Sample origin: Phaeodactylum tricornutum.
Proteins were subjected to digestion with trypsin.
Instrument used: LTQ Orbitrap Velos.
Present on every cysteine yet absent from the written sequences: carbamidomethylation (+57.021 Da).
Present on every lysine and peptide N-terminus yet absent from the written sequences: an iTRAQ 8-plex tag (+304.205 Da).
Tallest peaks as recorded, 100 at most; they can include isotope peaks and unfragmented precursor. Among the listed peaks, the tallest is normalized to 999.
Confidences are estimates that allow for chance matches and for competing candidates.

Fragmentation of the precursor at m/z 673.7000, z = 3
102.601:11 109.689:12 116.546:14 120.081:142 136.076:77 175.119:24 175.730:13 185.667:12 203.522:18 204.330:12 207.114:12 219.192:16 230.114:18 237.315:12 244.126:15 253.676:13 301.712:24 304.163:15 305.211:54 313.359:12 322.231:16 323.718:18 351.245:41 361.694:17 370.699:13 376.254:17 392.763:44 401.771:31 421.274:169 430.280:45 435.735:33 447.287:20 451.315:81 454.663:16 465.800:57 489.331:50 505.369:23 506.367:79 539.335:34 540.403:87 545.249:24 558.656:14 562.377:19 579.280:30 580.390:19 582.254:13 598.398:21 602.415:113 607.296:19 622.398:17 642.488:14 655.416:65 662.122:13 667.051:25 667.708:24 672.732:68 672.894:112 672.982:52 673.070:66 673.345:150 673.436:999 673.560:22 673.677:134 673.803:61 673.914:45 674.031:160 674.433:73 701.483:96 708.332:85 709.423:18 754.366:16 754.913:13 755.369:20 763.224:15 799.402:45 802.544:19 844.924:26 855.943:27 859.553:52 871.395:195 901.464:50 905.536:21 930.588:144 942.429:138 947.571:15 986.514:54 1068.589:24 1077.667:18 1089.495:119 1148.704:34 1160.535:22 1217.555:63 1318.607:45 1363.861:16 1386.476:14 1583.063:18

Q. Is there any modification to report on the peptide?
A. Nope.

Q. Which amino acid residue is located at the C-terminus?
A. Arginine (R).

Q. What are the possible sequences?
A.
1. ALLVTGAFAYEQFER | high

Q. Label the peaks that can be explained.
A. y1 at 175.119, y2 at 304.163, y4 at 579.280, y5 at 708.332, y6 at 871.395, y7 at 942.429, y8 at 1089.495, y8++ at 545.249, y9 at 1160.535, y10 at 1217.555, y11 at 1318.607, b1 at 376.254, b2 at 489.331, b3 at 602.415, b4 at 701.483, b5 at 802.544, b6 at 859.553, b7 at 930.588, b8 at 1077.667, b9 at 1148.704, int TGA at 230.114, imm(Y) at 136.076, whole tag at 305.211

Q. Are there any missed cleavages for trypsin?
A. Zero.